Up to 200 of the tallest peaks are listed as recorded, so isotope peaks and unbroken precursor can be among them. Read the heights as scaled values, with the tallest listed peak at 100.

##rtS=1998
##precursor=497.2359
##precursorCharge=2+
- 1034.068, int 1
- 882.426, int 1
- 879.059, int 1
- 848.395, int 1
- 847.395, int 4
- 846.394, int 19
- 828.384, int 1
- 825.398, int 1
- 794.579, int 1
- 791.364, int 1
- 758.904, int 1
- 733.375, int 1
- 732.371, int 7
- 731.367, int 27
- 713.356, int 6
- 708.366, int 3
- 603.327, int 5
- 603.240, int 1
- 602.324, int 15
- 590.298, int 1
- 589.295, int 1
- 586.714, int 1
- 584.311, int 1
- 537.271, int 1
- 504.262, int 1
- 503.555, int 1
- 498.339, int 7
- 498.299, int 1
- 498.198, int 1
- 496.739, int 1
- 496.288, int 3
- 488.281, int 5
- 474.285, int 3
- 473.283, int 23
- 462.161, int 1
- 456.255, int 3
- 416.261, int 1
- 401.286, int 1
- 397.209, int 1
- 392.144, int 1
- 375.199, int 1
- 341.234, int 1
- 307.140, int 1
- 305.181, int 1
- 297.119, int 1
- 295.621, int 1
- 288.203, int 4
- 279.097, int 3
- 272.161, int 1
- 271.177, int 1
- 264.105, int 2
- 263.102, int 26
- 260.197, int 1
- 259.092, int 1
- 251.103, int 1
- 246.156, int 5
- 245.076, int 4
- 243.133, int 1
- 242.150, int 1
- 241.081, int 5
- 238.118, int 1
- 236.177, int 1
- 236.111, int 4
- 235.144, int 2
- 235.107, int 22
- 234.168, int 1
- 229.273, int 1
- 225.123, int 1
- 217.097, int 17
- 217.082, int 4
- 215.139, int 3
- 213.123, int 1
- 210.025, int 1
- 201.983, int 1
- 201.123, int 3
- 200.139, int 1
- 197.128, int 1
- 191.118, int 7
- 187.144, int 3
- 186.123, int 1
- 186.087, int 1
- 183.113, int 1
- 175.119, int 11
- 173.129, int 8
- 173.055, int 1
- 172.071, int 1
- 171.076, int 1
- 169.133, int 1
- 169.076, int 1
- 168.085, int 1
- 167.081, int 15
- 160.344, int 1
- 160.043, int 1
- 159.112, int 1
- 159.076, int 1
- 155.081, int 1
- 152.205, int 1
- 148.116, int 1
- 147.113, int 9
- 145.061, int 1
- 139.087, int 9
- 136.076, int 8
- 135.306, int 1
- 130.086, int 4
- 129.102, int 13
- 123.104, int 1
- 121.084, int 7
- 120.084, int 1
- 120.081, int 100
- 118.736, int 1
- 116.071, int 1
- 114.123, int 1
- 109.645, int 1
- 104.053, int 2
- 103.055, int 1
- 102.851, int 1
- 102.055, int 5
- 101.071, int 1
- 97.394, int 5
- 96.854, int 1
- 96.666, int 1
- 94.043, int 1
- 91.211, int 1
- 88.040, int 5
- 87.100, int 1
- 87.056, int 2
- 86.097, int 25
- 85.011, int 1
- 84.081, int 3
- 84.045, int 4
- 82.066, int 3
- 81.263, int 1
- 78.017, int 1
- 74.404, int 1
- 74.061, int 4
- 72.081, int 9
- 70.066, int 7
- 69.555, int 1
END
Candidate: FDEEGQLR
Assignment confidence: 99%
Next best: none in contention
PTMs: none | Chemical formula: C42H64N12O16 | Mass error: +0.9 ppm | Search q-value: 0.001 | Observed mass: 992.457 Da | Cleavage: one end was not made by the enzyme
Peak annotations: 120.08 = Imm-F; 731.37 = y6; 263.10 = b2; 86.10 = Imm-L/I; 473.28 = y4; 235.11 = a2; 846.39 = y7; 602.32 = y5; 175.12 = y1; 121.08 = Imm-F iso1; 732.37 = y6 iso1; 713.36 = y6-18; 603.33 = y5 iso1; 102.06 = Imm-E; 241.08 = internal EE-18; 88.04 = Imm-D; 245.08 = internal DE; 847.40 = y7 iso1; 288.20 = y2; 217.08 = internal DE-28; 236.11 = a2 iso1; 84.05 = Imm-E-18; 474.29 = y4 iso1; 456.26 = y4-17; 264.11 = b2 iso1; 416.26 = y3; 828.38 = y7-18; 392.14 = b3; 271.18 = y2-17; 259.09 = internal EE; 101.07 = Imm-Q; 584.31 = y5-18; 733.38 = y6 iso2; 186.09 = internal GQ; 87.10 = Imm-L/I iso1; 848.40 = y7 iso2; 242.15 = internal QL

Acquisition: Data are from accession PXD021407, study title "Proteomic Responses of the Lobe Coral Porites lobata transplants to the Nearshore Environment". Biological source: Porites lobata. Conditions of this sample: material: coral fragment; extract: host S9 post-mitochondrial protein fraction, tryptic digest. enzyme=trypsin. Instrument used: Q Exactive. Fragmentation used: HCD.